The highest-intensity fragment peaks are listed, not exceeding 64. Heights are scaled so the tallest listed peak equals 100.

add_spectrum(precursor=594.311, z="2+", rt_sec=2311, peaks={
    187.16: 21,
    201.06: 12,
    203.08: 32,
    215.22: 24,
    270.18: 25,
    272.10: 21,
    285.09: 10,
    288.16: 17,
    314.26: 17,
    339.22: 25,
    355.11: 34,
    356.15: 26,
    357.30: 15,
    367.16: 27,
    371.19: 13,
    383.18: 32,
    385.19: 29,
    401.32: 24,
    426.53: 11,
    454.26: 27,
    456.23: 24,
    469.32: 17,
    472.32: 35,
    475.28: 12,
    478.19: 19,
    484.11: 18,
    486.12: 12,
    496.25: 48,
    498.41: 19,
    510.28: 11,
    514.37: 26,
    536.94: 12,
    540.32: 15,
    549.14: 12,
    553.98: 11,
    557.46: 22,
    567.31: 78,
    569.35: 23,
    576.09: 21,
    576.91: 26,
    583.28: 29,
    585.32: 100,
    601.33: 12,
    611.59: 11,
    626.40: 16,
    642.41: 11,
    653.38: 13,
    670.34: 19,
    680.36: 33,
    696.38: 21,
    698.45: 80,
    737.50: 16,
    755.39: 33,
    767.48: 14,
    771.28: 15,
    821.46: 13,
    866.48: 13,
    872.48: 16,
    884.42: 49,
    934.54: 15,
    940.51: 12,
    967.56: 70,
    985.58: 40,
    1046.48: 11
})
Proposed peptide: EAALEALGETLA
Estimated confidence: 0.99
Molecular formula: C51H86N12O20
Marked peaks: 203.08 [y2] | 201.06 [b2] | 272.10 [b3] | 385.19 [b4] | 514.37 [b5] | 698.45 [b7] | 755.39 [b8] | 884.42 [b9] | 985.58 [b10] | 367.16 [b4-H2O] | 496.25 [b5-H2O] | 567.31 [b6-H2O] | 680.36 [b7-H2O] | 737.50 [b8-H2O] | 866.48 [b9-H2O] | 967.56 [b10-H2O]

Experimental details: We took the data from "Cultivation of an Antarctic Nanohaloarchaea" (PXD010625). The study cultivates the Antarctic nanohaloarchaeon Candidatus Nanohaloarchaeum antarcticus and shows it depends on the haloarchaeal host Halorubrum lacusprofundi. Proteomics of an enrichment co-culture rich in the nanohaloarchaeon assessed its metabolic pathways and the very large SPEARE protein. Protein from one culture was separated by gel electrophoresis into molecular-weight slices, and each slice was analysed. Recorded for this sample: run type: fraction series; organism: Candidatus Nanohaloarchaeum antarcticus with Halorubrum lacusprofundi (enrichment co-culture); material: cells (whole cell protein extract); extract: SDS-PAGE gel slice, in-gel trypsin digest; fraction: gel slice 175-315 kDa. The peptides come from proteins digested with trypsin. The instrument in this experiment was Orbitrap Fusion Lumos. The fragment scans are low resolution (about ±0.5 m/z).